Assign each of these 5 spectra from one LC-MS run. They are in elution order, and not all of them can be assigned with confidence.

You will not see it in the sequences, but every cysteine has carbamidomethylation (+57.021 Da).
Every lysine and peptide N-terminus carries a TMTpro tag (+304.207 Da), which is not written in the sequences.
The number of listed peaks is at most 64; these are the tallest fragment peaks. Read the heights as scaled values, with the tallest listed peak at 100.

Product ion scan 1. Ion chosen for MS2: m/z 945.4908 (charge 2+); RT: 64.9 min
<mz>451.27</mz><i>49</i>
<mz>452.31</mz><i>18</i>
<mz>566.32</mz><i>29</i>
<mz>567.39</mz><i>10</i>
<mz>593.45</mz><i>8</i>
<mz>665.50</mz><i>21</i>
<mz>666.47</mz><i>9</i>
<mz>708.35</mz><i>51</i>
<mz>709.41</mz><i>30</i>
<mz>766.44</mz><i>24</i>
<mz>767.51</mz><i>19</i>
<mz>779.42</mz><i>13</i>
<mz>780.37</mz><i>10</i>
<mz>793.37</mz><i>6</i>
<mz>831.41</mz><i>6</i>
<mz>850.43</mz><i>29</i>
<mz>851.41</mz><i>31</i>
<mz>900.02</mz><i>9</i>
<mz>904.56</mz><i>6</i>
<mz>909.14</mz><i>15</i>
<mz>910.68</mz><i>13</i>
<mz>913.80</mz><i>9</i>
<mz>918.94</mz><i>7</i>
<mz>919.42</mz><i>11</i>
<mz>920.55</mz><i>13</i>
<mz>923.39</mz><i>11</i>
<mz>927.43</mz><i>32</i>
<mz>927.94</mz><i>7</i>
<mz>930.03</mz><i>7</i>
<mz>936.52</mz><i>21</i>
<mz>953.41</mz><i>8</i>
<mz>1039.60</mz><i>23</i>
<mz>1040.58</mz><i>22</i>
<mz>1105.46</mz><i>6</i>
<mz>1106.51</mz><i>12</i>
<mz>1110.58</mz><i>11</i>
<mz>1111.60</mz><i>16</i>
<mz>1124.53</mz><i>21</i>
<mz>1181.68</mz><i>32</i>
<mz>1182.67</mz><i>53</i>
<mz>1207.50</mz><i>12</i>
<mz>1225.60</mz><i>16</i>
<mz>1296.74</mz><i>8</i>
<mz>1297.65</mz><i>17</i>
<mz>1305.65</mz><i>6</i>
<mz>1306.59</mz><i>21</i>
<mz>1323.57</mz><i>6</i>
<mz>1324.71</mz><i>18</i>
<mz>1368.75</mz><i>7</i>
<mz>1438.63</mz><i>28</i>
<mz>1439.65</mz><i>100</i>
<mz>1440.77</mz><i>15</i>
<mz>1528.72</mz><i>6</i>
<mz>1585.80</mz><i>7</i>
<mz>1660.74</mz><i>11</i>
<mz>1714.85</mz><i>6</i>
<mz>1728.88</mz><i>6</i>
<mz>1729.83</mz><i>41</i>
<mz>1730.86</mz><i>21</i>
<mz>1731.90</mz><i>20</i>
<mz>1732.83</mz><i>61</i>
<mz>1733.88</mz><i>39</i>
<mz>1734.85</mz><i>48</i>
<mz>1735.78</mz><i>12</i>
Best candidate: GCADAASWTVDK selected as M+1 - 0.99
Cleavages seen: 8 of 11
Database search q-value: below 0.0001
Precursor neutral mass: 1888.967 Da (M+1 peak)
What each peak is:
451.27 → y_1 +K
566.32 → y_2 +D
665.50 → y_3 +V
766.44 → y_4 +T
1039.60 → y_6 +SW
1110.58 → y_7 +A
1181.68 → y_8 +A
1296.74 → y_9 +D
593.45 → b_3 +GCA
708.35 → b_4 +D
779.42 → b_5 +A
850.43 → b_6 +A
1323.57 → b_10
1438.63 → b_11 +D
919.42 → b_7-H2O
1105.46 → b_8-H2O
1305.65 → b_10-H2O
452.31 → y_1+i
567.39 → y_2+i
666.47 → y_3+i
709.41 → b_4+i

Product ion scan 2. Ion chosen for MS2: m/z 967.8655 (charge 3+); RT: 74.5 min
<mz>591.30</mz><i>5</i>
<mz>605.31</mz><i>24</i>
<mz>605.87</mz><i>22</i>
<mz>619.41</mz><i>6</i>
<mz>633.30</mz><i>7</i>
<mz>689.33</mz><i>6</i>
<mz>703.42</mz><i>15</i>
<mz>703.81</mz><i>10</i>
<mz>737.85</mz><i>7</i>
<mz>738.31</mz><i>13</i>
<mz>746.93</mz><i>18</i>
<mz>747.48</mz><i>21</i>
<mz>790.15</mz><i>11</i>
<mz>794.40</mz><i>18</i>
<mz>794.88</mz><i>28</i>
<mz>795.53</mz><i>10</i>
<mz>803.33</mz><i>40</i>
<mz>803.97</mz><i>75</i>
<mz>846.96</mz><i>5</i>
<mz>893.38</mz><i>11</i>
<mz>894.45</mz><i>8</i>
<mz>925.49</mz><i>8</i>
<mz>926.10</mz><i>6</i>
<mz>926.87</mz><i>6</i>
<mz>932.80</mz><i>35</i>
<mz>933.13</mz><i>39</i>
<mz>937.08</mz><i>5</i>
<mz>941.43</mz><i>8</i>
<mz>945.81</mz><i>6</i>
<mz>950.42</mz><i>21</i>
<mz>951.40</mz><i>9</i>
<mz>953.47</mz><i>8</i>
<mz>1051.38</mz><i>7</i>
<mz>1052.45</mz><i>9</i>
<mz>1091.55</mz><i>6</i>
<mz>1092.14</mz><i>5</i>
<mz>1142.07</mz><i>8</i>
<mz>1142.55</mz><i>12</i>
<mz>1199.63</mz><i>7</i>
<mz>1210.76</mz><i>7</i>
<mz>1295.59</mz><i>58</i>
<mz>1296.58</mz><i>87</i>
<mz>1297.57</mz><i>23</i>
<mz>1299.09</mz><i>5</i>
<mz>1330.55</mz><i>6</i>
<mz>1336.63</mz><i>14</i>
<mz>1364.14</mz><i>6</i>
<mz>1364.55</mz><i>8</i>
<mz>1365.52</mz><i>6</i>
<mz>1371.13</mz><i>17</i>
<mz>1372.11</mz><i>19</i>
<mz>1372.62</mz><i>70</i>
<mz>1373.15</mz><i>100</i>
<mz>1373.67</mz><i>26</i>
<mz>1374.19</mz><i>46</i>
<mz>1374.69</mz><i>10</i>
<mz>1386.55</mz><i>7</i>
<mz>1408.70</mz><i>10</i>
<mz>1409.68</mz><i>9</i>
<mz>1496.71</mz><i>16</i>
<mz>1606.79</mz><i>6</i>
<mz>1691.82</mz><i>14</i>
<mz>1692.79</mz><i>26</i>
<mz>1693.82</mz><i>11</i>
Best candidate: NAETGKPVSLPFTGPYSTVN[Deamidated]GR - 0.45; alternatively NAETGKPVSLPFTGPYSTVNGR selected as M+1 - 0.45
The extra dalton could be deamidation or an isotope peak.
Precursor neutral mass: 2900.575 Da
What each peak is (best match):
1052.45 → y_10
1199.63 → y_11 +F
1296.58 → y_12 +P
1496.71 → y_14 +SL
1692.79 → y_16 +PV
846.96 → y_16(2+)
1091.55 → y_18(2+) +GK
1142.55 → y_19(2+) +T
619.41 → b_3 +NAE
605.31 → b_6(2+) +TGK
746.93 → b_9(2+) +PVS
803.97 → b_10(2+) +L
925.49 → b_12(2+) +PF
1364.55 → b_21(2+)
703.42 → b_8(2+) or b_4-NH3
1297.57 → y_12+i
1693.82 → y_16+i

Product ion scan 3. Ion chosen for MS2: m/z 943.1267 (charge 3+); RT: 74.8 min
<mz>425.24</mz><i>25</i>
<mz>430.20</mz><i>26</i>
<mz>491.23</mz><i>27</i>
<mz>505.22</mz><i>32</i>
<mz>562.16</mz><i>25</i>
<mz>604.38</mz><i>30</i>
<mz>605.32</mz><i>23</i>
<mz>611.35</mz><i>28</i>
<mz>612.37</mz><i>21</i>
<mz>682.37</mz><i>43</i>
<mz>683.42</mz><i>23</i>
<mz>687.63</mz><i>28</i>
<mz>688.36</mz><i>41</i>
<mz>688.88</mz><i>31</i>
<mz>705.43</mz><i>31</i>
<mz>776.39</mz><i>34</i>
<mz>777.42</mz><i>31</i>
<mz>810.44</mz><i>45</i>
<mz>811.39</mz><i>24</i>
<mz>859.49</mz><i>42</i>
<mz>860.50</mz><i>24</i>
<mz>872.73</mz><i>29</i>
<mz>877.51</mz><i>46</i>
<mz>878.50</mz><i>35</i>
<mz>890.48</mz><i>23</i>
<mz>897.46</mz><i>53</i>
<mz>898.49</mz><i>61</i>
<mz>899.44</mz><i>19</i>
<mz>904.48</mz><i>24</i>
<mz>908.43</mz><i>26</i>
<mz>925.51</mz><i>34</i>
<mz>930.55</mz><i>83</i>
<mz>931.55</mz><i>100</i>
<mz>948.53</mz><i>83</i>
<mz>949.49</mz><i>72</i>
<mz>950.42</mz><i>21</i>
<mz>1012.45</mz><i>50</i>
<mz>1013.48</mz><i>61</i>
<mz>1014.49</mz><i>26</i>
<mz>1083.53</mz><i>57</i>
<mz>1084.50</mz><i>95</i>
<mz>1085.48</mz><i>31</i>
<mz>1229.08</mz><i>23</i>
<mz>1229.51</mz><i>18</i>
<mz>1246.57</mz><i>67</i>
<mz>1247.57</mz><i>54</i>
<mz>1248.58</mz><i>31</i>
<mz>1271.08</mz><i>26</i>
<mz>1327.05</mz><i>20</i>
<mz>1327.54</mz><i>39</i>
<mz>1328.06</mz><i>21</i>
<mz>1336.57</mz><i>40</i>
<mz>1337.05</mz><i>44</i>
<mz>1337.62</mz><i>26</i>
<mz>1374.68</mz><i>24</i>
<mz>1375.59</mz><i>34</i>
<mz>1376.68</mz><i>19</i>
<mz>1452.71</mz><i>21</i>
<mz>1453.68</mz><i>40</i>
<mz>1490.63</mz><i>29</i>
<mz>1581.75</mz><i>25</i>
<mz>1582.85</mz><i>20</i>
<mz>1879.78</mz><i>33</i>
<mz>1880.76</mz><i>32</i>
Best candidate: ADLTATAPYEDGAYADSGAAWHLR selected as M+1 - 0.99
Cleavages seen: 16 of 23
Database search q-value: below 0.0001
Precursor neutral mass: 2826.358 Da (M+1 peak)
What each peak is:
425.24 → y_3 +HLR
611.35 → y_4 +W
682.37 → y_5 +A
810.44 → y_7 +GA
897.46 → y_8 +S
1012.45 → y_9 +D
1083.53 → y_10 +A
1246.57 → y_11 +Y
1374.68 → y_13 +GA
687.63 → y_13(2+)
491.23 → b_2 +AD
604.38 → b_3 +L
705.43 → b_4 +T
776.39 → b_5 +A
877.51 → b_6 +T
948.53 → b_7 +A
1452.71 → b_11
872.73 → b_14(2+) +GAY
908.43 → b_15(2+) +A
1327.05 → b_23(2+)
1229.51 → y_11-NH3
859.49 → b_6-H2O
930.55 → b_7-H2O
683.42 → y_5+i
811.39 → y_7+i
860.50 → b_6-H2O+i
1247.57 → y_11+i

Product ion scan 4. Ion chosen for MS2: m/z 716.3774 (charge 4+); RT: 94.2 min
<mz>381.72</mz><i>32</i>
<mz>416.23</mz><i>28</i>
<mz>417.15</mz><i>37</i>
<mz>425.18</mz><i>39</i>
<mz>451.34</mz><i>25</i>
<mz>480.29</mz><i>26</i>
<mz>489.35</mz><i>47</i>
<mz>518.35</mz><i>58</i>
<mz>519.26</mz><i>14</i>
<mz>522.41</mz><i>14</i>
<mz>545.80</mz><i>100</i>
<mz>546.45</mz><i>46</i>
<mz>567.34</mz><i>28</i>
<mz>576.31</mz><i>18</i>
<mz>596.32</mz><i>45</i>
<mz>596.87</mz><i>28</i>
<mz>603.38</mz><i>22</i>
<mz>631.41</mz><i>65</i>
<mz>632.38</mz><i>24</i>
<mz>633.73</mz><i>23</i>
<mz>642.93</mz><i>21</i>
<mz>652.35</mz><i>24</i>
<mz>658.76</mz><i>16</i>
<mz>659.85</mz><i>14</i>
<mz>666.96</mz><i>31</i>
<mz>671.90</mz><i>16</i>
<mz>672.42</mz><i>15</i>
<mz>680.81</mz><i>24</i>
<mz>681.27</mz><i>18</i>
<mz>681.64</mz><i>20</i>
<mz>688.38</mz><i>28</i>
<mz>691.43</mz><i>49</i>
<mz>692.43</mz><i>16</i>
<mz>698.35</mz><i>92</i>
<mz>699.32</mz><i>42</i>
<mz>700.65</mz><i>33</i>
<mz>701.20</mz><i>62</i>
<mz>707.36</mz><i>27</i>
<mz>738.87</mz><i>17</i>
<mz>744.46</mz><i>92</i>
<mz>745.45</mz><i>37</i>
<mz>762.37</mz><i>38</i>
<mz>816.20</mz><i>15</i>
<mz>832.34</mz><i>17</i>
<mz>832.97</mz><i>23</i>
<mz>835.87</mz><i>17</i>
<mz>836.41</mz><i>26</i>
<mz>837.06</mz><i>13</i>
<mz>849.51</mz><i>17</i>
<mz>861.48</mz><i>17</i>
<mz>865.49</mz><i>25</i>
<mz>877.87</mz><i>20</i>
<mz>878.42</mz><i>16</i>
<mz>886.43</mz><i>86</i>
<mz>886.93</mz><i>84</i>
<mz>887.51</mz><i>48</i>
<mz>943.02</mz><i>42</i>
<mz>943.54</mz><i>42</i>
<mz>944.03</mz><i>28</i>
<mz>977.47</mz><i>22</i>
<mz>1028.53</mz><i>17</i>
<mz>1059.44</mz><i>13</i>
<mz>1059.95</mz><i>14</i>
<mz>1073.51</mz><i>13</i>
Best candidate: EAADASQLTDEDIGLANVILTNGAR selected as M+1 - 0.99
Cleavages seen: 11 of 24
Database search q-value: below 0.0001
Precursor neutral mass: 2861.480 Da (M+1 peak)
What each peak is:
417.15 → y_4
518.35 → y_5 +T
631.41 → y_6 +L
744.46 → y_7 +I
1028.53 → y_10 +ANV
886.43 → y_17(2+)
943.02 → y_18(2+) +L
576.31 → b_3 +EAA
691.43 → b_4 +D
762.37 → b_5 +A
849.51 → b_6 +S
977.47 → b_7 +Q
519.26 → y_5+i
632.38 → y_6+i
692.43 → b_4+i
745.45 → y_7+i

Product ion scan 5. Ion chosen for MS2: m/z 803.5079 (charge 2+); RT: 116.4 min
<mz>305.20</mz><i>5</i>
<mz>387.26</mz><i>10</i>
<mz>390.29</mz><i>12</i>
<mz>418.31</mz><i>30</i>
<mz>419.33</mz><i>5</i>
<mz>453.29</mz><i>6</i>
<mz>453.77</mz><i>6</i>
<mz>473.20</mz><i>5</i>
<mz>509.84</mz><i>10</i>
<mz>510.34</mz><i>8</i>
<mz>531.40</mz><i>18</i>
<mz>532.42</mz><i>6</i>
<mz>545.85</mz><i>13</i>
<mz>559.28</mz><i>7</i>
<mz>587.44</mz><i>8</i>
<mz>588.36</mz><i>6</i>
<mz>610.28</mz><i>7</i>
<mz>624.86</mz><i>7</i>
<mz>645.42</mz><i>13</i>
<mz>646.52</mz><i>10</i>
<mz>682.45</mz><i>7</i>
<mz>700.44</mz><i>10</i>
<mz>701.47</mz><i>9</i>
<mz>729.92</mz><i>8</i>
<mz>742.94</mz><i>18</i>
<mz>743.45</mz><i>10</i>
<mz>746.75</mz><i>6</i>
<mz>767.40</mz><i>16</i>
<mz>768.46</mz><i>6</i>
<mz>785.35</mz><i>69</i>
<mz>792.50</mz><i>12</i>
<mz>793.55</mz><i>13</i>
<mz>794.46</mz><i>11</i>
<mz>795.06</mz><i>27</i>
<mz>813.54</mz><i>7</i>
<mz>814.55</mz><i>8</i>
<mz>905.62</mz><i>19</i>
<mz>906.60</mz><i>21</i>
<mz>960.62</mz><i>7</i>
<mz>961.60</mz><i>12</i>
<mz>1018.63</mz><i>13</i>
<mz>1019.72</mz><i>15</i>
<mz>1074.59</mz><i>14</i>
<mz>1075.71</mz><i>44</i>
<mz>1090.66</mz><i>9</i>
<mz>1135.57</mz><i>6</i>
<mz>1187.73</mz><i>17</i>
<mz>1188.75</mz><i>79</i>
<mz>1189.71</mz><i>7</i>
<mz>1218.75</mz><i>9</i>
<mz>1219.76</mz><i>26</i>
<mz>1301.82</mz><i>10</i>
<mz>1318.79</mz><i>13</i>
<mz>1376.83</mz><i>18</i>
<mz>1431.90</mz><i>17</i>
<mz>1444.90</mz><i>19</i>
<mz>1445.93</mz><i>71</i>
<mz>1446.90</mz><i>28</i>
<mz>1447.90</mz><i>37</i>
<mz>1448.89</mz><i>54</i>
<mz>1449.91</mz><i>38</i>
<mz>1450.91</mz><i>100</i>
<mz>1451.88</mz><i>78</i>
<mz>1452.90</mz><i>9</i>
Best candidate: LLN[Deamidated]FIIAEVIR - 0.85; alternatively LLNFIIAEVIR selected as M+1 - 0.05
The extra dalton could be deamidation or an isotope peak.
Cleavages seen: 10 of 10
Precursor neutral mass: 1605.001 Da
What each peak is (best match):
387.26 → y_3 +VIR
587.44 → y_5 +AE
700.44 → y_6 +I
813.54 → y_7 +I
960.62 → y_8 +F
1075.71 → y_9 +N[Deamidated]
1188.75 → y_10 +L
418.31 → b_1 +L
531.40 → b_2 +L
793.55 → b_4 +N[Deamidated]F
906.60 → b_5 +I
1019.72 → b_6 +I
1090.66 → b_7 +A
1219.76 → b_8 +E
1318.79 → b_9 +V
1431.90 → b_10 +I
682.45 → y_6-H2O
1301.82 → b_9-NH3
390.29 → a_1
419.33 → b_1+i
532.42 → b_2+i
1189.71 → y_10+i

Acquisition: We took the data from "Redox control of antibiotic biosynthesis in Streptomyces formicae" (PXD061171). Species of origin: Streptomyces formicae. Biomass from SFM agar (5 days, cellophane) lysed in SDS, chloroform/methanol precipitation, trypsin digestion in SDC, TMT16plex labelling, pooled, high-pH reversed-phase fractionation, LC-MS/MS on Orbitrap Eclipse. Digestion enzyme: trypsin. Run on Orbitrap Eclipse, fragmented with CID. Expect fragment mass errors of up to 0.5 m/z.